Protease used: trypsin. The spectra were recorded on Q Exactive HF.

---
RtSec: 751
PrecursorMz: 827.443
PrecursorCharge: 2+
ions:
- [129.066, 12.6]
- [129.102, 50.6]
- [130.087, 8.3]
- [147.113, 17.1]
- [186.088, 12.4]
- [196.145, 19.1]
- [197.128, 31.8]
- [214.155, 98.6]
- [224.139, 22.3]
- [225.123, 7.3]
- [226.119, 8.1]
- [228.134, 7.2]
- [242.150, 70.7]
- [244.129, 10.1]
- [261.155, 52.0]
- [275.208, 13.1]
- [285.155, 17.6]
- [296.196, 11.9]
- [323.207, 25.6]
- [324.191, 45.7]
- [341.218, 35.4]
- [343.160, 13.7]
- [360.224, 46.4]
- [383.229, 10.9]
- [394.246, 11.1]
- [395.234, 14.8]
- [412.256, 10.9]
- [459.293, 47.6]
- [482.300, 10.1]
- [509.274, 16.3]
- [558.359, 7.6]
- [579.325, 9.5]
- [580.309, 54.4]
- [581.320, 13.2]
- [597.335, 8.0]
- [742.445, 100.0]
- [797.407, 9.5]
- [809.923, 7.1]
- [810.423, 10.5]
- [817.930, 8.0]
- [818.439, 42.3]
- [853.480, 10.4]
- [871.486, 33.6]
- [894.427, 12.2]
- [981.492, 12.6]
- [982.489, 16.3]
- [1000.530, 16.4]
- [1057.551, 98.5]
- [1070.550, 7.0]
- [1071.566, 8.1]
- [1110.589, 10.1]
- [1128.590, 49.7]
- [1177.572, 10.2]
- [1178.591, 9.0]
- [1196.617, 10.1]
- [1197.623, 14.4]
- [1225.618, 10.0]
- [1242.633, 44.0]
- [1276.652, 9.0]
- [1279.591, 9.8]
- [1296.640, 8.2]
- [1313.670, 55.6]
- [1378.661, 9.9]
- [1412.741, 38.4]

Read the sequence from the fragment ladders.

Precursor m/z 827.443, charge 2+, neutral mass 1652.871 Da.

We read the y series from the C-terminus, starting from water plus a proton (19.018):
y1 147.113: +128.095 = K
y2 261.155: +114.042 = N
y3 360.224: +99.069 = V
y4 459.293: +99.069 = V
y5 558.359: +99.066 = V
y7 742.445: +184.086 = a gap, perhaps P + S
y8 871.486: +129.041 = E
y9 1000.530: +129.044 = E
y10 1057.551: +57.021 = G
y11 1128.590: +71.039 = A
y12 1242.633: +114.043 = N
y13 1313.670: +71.037 = A
y14 1412.741: +99.071 = V
MH+ exceeds the last y ion by 241.14, corresponding to a gap, perhaps L/I + Q

b ladder (N-terminus first), start = proton (1.007):
b2 242.150: +241.143 = a gap, perhaps L/I + Q
b3 341.218: +99.068 = V
b4 412.256: +71.038 = A
b6 597.335: +185.079 = a gap, perhaps A + N, or G + Q

Reading, N- to C-terminus: [241.143]VANAGEE[184.086]VVVNK (unresolved stretches are given as masses).

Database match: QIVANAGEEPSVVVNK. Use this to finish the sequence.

241.143: QI, 241.143 by calculation
184.086: PS, 184.085 by calculation
The whole peptide comes to 1652.873 Da, against 1652.871 measured.

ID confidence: 0.99
Peak identities:
  129.07 AG internal
  129.10 y1-18
  130.09 y1-17
  147.11 y1
  186.09 AN internal
  214.16 a2
  224.14 b2-18
  225.12 b2-17
  242.15 b2
  244.13 y2-17
  261.16 y2
  285.16 VAN internal
  323.21 b3-18
  324.19 b3-17
  341.22 b3
  360.22 y3
  383.23 PSVV internal
  394.25 b4-18
  412.26 b4
  459.29 y4
  482.30 PSVVV internal
  509.27 b5-17
  558.36 y5
  579.33 b6-18
  580.31 b6-17
  597.34 b6
  742.45 y7
  818.44 precursor-18^2
  853.48 y8-18
  871.49 y8
  894.43 b9-18
  1000.53 y9
  1057.55 y10
  1110.59 y11-18
  1128.59 y11
  1242.63 y12
  1276.65 b13-18
  1296.64 y13-17
  1313.67 y13
  1412.74 y14